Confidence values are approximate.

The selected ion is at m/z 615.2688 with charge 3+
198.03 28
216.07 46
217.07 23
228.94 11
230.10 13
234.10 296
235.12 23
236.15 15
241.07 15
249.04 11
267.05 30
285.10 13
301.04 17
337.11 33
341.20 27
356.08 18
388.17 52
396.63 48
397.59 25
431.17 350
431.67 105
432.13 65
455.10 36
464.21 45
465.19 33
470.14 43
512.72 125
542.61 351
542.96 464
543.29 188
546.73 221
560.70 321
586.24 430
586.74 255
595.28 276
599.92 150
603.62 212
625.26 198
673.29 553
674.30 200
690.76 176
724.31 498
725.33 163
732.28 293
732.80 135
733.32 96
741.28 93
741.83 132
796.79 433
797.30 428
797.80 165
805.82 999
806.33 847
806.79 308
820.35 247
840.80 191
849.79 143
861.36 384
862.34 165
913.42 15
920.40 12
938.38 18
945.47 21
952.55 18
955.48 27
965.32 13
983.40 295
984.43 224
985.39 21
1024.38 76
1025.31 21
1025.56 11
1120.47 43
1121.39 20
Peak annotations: b13++ at 805.82, b6 at 673.29, y6 at 724.31, b13-H2O++ at 796.79, y9++ at 586.24, y7 at 861.36, y7++ at 431.17, b9++ at 560.70, y2 at 234.10, b8 at 983.40, b12-H2O++ at 732.28, y5 at 595.28, b7 at 820.35, b8 isotope at 984.43, b6 isotope at 674.30, b10++ at 625.26, b14-NH3++ or b14-H2O++ at 840.80, b11++ at 690.76, y7 isotope at 862.34, y6 isotope at 725.33, b14++ at 849.79, y8++ at 512.72, b12++ at 741.28, y8 at 1024.38, y2-H2O at 216.07, y4 at 464.21, b9 at 1120.47, b6++ at 337.11, y8 isotope at 1025.31, b9 isotope at 1121.39
Rank 1: TREGNDFYHEMTESK (confidence 99%)
Chemical formula: C77H114N22O29S
Calculated mass: 1842.7843 Da
Precursor mass error: +0.2 ppm
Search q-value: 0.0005
Protein: ATP synthase subunit beta (atpD, A0A1E7YWP9)
Location: 190-204
Species: Acidithiobacillus caldus

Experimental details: The biological source of the sample is Acidithiobacillus caldus. Sample details: material: planktonic cells. Digestion protease: trypsin. Measured on LTQ Orbitrap Elite. The fragment scans are low resolution (about ±0.5 m/z).